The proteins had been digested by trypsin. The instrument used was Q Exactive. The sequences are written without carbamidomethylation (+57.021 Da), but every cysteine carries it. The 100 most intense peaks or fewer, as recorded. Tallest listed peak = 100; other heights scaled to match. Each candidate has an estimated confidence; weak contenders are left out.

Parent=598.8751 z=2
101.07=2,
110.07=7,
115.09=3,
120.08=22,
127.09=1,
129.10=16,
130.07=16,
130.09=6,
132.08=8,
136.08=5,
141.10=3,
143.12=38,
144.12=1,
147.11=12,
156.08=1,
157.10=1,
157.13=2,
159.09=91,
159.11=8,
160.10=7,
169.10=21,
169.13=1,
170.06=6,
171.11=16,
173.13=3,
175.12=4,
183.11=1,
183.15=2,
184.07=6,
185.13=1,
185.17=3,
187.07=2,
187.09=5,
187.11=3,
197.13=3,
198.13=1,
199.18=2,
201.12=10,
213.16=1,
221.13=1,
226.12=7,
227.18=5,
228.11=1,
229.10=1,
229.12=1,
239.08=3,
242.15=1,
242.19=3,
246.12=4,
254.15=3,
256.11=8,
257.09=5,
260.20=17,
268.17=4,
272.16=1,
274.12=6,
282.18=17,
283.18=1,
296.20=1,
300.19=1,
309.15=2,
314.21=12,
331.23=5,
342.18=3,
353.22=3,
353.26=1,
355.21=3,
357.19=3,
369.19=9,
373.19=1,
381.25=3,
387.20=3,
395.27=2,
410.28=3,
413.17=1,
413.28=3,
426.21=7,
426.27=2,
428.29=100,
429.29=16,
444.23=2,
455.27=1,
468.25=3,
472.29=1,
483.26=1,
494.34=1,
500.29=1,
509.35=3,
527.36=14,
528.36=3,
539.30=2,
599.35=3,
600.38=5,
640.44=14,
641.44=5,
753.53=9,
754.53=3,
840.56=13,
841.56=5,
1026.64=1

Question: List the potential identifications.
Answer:
#1 AVWSLLVPALK (99%)

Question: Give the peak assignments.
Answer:
147.11	y1
260.20	y2
331.23	y3
428.29	y4
527.36	y5
640.44	y6
753.53	y7
840.56	y8
1026.64	y9
171.11	b2
357.19	b3
444.23	b4
129.10	y1-H2O
130.09	y1-NH3
242.19	y2-H2O
314.21	y3-NH3
410.28	y4-H2O
426.21	b4-H2O
539.30	b5-H2O
143.12	a2
141.10	int. PA-CO
157.13	int. AL-CO
169.10	int. PA
169.13	int. VP-CO
173.13	int. SL-CO
183.11	int. SL-H2O
185.13	int. AL
185.17	int. LV-CO
197.13	int. VP
199.18	int. LL-CO
201.12	int. SL
213.16	int. LV
227.18	int. LL
246.12	int. WS-CO
256.11	int. WS-H2O
268.17	int. VPA
274.12	int. WS
282.18	int. PAL
369.19	int. WSL-H2O
373.19	int. VWS
381.25	int. LVPA
387.20	int. WSL
413.28	int. SLLV
500.29	int. WSLL
159.09	W immonium
144.12	a2+i
160.10	W immonium+i
283.18	int. PAL+i
429.29	y4+i
528.36	y5+i
641.44	y6+i
754.53	y7+i
841.56	y8+i

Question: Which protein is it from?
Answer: Fe-S cluster assembly protein dre2 (dre2, Q871G3), residues 101 to 111.